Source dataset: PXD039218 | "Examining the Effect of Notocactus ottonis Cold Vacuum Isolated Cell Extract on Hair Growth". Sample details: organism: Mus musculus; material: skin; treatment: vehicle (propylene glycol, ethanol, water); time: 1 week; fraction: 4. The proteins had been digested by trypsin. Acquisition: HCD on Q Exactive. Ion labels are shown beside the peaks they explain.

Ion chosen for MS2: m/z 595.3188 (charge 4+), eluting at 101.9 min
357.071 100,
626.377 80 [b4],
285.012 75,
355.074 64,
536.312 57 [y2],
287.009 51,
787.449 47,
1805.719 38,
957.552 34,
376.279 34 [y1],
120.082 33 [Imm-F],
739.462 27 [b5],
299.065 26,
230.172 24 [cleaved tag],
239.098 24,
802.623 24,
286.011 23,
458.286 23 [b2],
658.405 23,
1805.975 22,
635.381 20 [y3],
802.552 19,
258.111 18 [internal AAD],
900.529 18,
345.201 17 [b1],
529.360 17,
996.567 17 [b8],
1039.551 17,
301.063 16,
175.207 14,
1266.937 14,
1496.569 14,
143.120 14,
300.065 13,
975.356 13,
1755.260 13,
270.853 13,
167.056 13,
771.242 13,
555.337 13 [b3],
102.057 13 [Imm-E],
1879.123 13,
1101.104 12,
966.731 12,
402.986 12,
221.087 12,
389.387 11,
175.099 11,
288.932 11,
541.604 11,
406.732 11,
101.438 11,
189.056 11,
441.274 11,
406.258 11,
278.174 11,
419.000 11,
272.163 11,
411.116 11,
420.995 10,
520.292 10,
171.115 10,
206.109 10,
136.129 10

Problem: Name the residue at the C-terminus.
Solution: Lysine [K].

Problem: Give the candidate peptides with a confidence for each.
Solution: (+229.16)-DLPAIAADFVEDQEVC(+57.02)K(+229.16)
Match probability: 99%
Lower-ranked matches: nothing close

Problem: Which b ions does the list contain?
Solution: b1, b2, b3, b4, b5 and b8.